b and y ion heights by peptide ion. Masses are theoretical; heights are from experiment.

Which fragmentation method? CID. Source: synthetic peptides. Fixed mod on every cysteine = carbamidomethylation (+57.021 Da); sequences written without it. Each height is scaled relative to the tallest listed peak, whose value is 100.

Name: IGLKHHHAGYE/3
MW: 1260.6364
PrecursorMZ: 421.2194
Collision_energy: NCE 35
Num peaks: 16
148.060 12 y(1)
171.113 2 b(2)
275.179 1 b(5)++
311.124 3 y(2)
343.708 1 b(6)++
357.154 3 y(6)++
412.292 8 b(4)
439.182 2 y(4)
447.756 6 b(8)++
476.267 17 b(9)++
489.731 1 y(8)++
546.273 11 y(9)++
549.351 13 b(5)
557.799 100 b(10)++
574.783 35 y(10)++
576.241 2 y(5)

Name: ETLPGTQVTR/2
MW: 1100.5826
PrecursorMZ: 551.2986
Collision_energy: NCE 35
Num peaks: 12
175.119 1 y(1)
231.098 2 b(2)
276.167 6 y(2)
344.182 7 b(3)
375.235 9 y(3)
379.711 100 y(7)++
436.253 31 y(8)++
503.294 11 y(4)
604.341 5 y(5)
661.363 11 y(6)
758.416 41 y(7)
871.500 4 y(8)

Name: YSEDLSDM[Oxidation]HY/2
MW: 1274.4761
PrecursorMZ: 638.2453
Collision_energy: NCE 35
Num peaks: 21
251.103 17 b(2)
319.140 6 y(2)
380.145 4 b(3)
391.163 2 y(6)++
448.676 2 y(7)++
466.175 22 y(3)
495.172 23 b(4)
513.198 9 y(8)++
547.708 11 b(9)++
556.714 9 y(9)++
581.202 32 y(4)
608.256 27 b(5)
668.234 100 y(5)
695.288 6 b(6)
781.319 32 y(6)
810.315 10 b(7)
896.345 43 y(7)
957.351 1 b(8)
1025.388 43 y(8)
1094.410 4 b(9)
1112.420 14 y(9)

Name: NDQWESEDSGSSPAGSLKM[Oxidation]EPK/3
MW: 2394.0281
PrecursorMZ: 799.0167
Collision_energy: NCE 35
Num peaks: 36
230.077 1 b(2)
244.166 2 y(2)
324.673 1 y(5)++
358.136 10 b(3)
373.208 1 y(3)
424.731 1 y(7)++
453.242 2 y(8)++
537.287 8 y(10)++
544.215 14 b(4)
580.803 8 y(11)++
624.319 4 y(12)++
648.339 3 y(5)
652.829 7 y(13)++
673.258 9 b(5)
696.345 20 y(14)++
753.859 38 y(15)++
760.290 6 b(6)
761.423 11 y(6)
818.380 16 y(16)++
861.896 73 y(17)++
889.332 4 b(7)
905.476 1 y(8)
926.417 82 y(18)++
938.403 1 b(18)++
976.513 1 y(9)
1004.359 2 b(8)
1011.921 4 b(19)++
1019.457 100 y(19)++
1073.566 2 y(10)
1076.442 5 b(20)++
1083.486 19 y(20)++
1091.391 2 b(9)
1124.969 2 b(21)++
1141.000 1 y(21)++
1148.413 1 b(10)
1235.445 2 b(11)

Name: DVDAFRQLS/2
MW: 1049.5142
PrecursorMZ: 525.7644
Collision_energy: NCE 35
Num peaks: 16
215.103 8 b(2)
219.134 3 y(2)
330.130 8 b(3)
347.193 2 y(3)
401.167 10 b(4)
416.701 7 b(7)++
418.717 5 y(7)++
473.243 100 b(8)++
503.294 11 y(4)
548.235 6 b(5)
650.362 16 y(5)
704.336 5 b(6)
721.399 6 y(6)
832.395 15 b(7)
836.426 23 y(7)
945.479 5 b(8)

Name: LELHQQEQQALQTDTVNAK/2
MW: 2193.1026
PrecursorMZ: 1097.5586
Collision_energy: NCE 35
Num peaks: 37
332.193 9 y(3)
431.261 4 y(4)
493.277 30 b(4)
530.785 28 y(10)++
532.309 44 y(5)
567.781 11 b(9)++
621.336 43 b(5)
647.336 52 y(6)
658.844 7 y(12)++
748.384 38 y(7)
749.394 19 b(6)
831.908 6 b(14)++
851.424 17 y(15)++
876.442 53 y(8)
878.437 31 b(7)
882.432 17 b(15)++
919.953 51 y(16)++
931.966 14 b(16)++
976.495 95 y(17)++
988.987 37 b(17)++
989.526 67 y(9)
1006.495 32 b(8)
1024.506 36 b(18)++
1041.016 53 y(18)++
1060.563 70 y(10)
1134.554 63 b(9)
1188.622 27 y(11)
1205.591 100 b(10)
1316.680 37 y(12)
1318.675 73 b(11)
1445.723 26 y(13)
1446.734 64 b(12)
1547.781 14 b(13)
1573.782 30 y(14)
1662.808 80 b(14)
1701.840 15 y(15)
1862.924 12 b(16)

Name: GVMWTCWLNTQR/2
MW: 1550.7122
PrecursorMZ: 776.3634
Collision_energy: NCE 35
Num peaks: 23
288.138 6 b(3)
303.178 9 y(2)
404.225 25 y(3)
474.217 11 b(4)
489.235 3 y(7)++
518.268 100 y(4)
539.759 1 y(8)++
575.265 18 b(5)
631.352 34 y(5)
632.798 41 y(9)++
698.318 74 y(10)++
735.295 18 b(6)
747.853 14 y(11)++
817.432 33 y(6)
921.375 17 b(7)
977.462 61 y(7)
1034.459 61 b(8)
1078.510 73 y(8)
1148.502 16 b(9)
1249.549 9 b(10)
1264.589 20 y(9)
1377.608 9 b(11)
1395.630 2 y(10)

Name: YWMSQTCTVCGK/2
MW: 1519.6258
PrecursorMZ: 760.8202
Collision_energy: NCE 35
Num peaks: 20
350.150 70 b(2)
364.165 36 y(3)
463.233 10 y(4)
481.190 17 b(3)
564.281 15 y(5)
568.222 9 b(4)
586.249 14 y(10)++
679.289 14 y(11)++
696.281 22 b(5)
724.312 35 y(6)
797.329 7 b(6)
825.359 59 y(7)
953.418 24 y(8)
957.359 4 b(7)
1040.450 99 y(9)
1058.407 4 b(8)
1157.475 13 b(9)
1171.490 100 y(10)
1317.506 8 b(10)
1374.528 2 b(11)

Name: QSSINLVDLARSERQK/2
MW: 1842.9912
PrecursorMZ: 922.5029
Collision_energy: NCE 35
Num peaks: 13
431.272 4 y(3)
494.288 8 y(8)++
647.347 4 y(5)
771.442 2 y(13)++
785.421 10 b(14)++
814.958 4 y(14)++
849.450 69 b(15)++
857.436 10 b(8)
858.474 100 y(15)++
874.485 2 y(7)
970.520 4 b(9)
987.569 38 y(8)
1413.733 6 b(13)

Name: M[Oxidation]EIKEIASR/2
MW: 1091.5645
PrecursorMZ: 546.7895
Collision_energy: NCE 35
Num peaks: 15
175.119 5 y(1)
259.636 14 b(4)++
262.151 9 y(2)
277.085 23 b(2)
333.188 27 y(3)
352.208 9 y(6)++
390.169 55 b(3)
408.751 59 y(7)++
446.272 45 y(4)
575.315 91 y(5)
647.307 14 b(5)
703.410 100 y(6)
760.391 9 b(6)
816.494 59 y(7)
831.428 5 b(7)